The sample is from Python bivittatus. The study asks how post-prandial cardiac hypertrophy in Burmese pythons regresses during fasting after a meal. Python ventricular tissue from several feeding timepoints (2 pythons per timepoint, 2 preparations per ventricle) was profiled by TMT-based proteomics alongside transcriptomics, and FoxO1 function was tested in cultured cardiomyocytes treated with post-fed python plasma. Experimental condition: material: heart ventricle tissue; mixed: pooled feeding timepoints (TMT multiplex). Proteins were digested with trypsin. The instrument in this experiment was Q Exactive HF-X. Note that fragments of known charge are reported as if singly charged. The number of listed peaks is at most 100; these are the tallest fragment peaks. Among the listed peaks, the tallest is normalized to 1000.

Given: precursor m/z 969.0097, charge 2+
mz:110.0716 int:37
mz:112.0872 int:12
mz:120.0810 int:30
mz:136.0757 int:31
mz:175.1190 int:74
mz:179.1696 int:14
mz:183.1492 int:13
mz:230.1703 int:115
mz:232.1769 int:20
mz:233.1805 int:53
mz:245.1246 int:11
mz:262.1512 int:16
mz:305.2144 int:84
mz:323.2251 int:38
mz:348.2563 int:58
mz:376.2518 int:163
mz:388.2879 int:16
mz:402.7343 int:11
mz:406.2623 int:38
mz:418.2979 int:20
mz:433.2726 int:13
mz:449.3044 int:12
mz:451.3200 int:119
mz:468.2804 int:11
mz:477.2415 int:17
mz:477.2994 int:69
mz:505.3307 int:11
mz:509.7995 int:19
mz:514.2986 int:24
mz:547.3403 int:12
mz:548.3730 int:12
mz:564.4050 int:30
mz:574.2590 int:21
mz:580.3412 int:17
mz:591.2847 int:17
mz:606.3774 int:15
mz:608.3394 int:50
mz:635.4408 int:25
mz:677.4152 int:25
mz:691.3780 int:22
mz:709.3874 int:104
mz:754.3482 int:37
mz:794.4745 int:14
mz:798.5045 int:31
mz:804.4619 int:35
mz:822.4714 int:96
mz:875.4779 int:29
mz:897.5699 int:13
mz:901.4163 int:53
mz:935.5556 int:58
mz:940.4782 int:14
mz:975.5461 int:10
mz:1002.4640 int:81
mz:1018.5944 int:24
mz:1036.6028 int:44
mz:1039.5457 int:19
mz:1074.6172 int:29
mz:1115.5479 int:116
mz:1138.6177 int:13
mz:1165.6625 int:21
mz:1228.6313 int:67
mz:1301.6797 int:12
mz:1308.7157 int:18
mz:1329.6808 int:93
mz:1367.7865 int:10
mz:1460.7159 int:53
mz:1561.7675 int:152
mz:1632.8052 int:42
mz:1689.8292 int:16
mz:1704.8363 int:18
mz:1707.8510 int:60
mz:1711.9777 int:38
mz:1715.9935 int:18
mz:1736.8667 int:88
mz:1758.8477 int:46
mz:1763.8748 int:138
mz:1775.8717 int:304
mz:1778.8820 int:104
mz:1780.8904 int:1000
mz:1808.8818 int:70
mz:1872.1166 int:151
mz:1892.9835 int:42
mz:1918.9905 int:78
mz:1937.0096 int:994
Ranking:
- (+304.21)-ATMTILTFYNSQSR	near certain
Mods: a TMTpro tag on the N-terminus | Monoisotopic mass: 1936.0049 Da | Intensity explained: 47% | Bond coverage: 12 of 13 | Protein: Complement C3 (C3, A0A9F2KVZ1) | Observed mass: 1936.005 Da | Stretches of unproven order: S11-Q12
Fragment assignments:
112.0872 → imm(R-NH3)
120.0810 → imm(F)
136.0757 → imm(Y)
175.1190 → y1
245.1246 → y2-NH3
262.1512 → y2
305.2144 → intact tag
348.2563 → a1
376.2518 → b1
449.3044 → a2
477.2415 → y4
477.2994 → b2
574.2590 → y5-NH3
580.3412 → a3
591.2847 → y5
608.3394 → b3
691.3780 → b4-H2O
709.3874 → b4
754.3482 → y6
794.4745 → a5
804.4619 → b5-H2O
822.4714 → b5
901.4163 → y7
935.5556 → b6
1002.4640 → y8
1018.5944 → b7-H2O
1036.6028 → b7
1115.5479 → y9
1165.6625 → b8-H2O
1228.6313 → y10
1329.6808 → y11
1460.7159 → y12
1561.7675 → y13
1937.0096 → prec